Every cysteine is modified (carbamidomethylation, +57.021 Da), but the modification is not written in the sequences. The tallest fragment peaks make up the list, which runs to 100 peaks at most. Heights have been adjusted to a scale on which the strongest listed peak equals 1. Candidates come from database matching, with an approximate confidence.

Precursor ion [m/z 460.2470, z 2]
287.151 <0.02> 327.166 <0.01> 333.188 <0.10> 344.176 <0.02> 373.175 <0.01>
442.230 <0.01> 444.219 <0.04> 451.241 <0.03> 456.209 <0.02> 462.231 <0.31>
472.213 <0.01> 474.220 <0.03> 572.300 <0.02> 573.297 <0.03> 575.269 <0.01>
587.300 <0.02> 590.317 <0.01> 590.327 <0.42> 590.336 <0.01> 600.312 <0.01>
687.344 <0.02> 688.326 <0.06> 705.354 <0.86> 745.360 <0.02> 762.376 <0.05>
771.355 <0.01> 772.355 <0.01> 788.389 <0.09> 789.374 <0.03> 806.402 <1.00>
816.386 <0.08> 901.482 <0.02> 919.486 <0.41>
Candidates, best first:
* ITDKETGR (confidence 0.99)
Mods: none; Chemical formula: C37H66N12O15; Calculated mass: 918.4771 Da; Precursor error: +2.6 ppm; Explained intensity: 92%; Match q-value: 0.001; From protein: RNA-binding protein (D1631_10345, A0A3M7TI25); Measured neutral mass: 918.479 Da; Peptide ends: one end was not made by the enzyme
Ion assignments: y5-NH3 2+ at 287.15; y3 at 333.19; y6-H2O 2+ at 344.18; DKE internal at 373.18; y4-H2O at 444.22; precursor-H2O 2+ at 451.24; y4 at 462.23; TDKE internal at 474.22; y5-NH3 at 573.30; b5 at 587.30; y5 at 590.33; y6-H2O at 687.34; y6-NH3 at 688.33; y6 at 705.35; y7-H2O at 788.39; y7-NH3 at 789.37; y7 at 806.40; precursor at 919.49

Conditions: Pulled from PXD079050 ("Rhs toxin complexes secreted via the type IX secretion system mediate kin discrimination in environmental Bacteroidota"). Sample organism: Chryseobacterium nematophagum. Conditions of this sample: material: culture supernatant (secreted proteins); time: overnight culture; extract: TCA precipitation. The proteins had been digested by trypsin. Instrument for these spectra: timsTOF HT.